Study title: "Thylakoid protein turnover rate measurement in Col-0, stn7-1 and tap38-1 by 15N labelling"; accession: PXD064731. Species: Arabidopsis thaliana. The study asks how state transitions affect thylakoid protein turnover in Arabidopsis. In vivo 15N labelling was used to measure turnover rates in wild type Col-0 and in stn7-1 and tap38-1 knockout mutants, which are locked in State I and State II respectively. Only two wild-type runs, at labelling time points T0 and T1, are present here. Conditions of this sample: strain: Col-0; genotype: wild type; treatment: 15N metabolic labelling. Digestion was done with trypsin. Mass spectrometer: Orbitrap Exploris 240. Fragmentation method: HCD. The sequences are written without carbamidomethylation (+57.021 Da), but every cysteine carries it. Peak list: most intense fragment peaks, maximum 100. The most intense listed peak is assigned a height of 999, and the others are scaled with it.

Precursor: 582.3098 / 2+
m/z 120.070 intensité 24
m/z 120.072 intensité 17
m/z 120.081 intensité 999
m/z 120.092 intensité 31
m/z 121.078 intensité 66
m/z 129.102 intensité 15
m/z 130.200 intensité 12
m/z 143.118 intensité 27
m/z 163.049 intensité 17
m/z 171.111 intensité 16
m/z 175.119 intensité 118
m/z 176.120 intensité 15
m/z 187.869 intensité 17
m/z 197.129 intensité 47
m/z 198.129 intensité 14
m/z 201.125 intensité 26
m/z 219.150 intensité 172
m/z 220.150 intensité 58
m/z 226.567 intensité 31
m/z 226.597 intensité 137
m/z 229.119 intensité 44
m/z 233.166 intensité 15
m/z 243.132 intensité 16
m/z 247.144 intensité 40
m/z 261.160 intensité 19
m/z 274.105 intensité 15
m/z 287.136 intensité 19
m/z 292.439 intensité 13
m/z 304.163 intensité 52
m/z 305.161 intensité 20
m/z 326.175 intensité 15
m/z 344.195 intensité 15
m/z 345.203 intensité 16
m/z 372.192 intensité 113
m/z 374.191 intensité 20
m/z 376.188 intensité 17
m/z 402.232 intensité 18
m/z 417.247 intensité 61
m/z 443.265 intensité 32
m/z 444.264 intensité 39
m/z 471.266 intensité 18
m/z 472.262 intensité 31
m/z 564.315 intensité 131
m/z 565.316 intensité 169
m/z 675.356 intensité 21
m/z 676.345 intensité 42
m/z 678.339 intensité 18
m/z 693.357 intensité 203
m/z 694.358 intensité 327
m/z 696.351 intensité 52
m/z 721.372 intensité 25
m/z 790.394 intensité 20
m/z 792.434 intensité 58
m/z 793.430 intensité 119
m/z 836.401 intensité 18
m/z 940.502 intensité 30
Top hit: [Gln->pyro-Glu]-QIFVEFLER [firm]
Modifications: cyclisation to pyroglutamate on the N-terminus; Chemical formula: C56H82N12O15; Calculated mass: 1162.6023 Da; Error: +2.4 ppm; Share of listed intensity explained: 59%; Cleavages seen: 6 of 8; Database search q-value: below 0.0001; Protein: Magnesium-protoporphyrin IX monomethyl ester [oxidative] cyclase, chloroplastic (CRD1, Q9M591); Protein positions: 130-138; Protein's organism: Arabidopsis thaliana
Interpreted peaks:
- 120.081: imm(F)
- 175.119: y1
- 197.129: a2
- 201.125: int VE-28
- 219.150: int FV-28
- 229.119: int VE
- 233.166: int IF-28
- 247.144: int FV
- 261.160: int IF
- 287.136: y2-17
- 304.163: y2
- 344.195: a3
- 372.192: b3
- 376.188: int FVE
- 417.247: y3
- 443.265: a4
- 471.266: b4
- 564.315: y4
- 675.356: y5-18
- 693.357: y5
- 792.434: y6